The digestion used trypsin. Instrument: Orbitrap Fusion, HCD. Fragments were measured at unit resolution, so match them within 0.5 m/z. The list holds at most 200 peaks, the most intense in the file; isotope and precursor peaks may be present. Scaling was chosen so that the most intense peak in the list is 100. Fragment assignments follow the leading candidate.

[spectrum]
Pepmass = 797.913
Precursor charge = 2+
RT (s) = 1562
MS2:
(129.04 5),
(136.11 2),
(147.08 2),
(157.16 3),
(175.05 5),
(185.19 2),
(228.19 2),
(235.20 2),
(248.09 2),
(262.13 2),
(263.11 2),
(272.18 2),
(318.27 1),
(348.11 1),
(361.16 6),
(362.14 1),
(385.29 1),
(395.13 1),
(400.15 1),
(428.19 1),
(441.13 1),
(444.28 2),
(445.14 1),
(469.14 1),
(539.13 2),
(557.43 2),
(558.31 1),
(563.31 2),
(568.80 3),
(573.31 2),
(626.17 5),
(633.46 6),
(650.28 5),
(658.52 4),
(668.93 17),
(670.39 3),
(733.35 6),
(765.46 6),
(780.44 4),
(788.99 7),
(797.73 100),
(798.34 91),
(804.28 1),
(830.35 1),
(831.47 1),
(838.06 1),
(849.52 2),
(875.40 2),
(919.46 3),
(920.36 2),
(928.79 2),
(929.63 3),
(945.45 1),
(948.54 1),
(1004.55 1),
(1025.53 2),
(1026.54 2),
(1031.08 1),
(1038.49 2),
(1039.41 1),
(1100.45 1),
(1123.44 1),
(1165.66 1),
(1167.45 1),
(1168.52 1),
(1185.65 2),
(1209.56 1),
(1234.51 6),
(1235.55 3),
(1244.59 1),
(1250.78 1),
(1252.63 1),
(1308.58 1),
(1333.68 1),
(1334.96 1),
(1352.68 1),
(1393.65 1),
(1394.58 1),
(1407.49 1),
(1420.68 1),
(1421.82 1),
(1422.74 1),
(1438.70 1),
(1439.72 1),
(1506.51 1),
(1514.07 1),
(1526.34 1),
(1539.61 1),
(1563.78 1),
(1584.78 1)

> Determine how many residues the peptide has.
Residues: 14.

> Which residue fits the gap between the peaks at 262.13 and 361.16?
The spacing of 99.03 matches valine (V), whose residue mass is 99.07.

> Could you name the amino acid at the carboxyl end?
Arginine, symbol R.

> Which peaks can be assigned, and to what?
prec-H2O++ = 788.99, y3+ = 361.16, b11+ = 1234.51, y1+ = 175.05, b8+ = 919.46, b11+ M+1 = 1235.55, b2+ = 185.19, imm. Y = 136.11, y8+ = 875.40, y5+ = 563.31, b3+ = 272.18, b5+ = 557.43, b5-H2O+ = 539.13, y2+ = 262.13, b8+ M+1 = 920.36, y9+ = 1038.49, a9+ = 1004.55, y7+ = 804.28, a4+ = 400.15, y9+ M+1 = 1039.41, y10+ = 1167.45, y3+ M+1 = 362.14, b4+ = 428.19, b13+ = 1420.68, y10+ M+1 = 1168.52, y12-NH3+ = 1393.65, b12+ = 1333.68, y12-NH3+ M+1 = 1394.58

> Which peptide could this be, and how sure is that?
{"ALSREYAQLSDVSR": 0.99}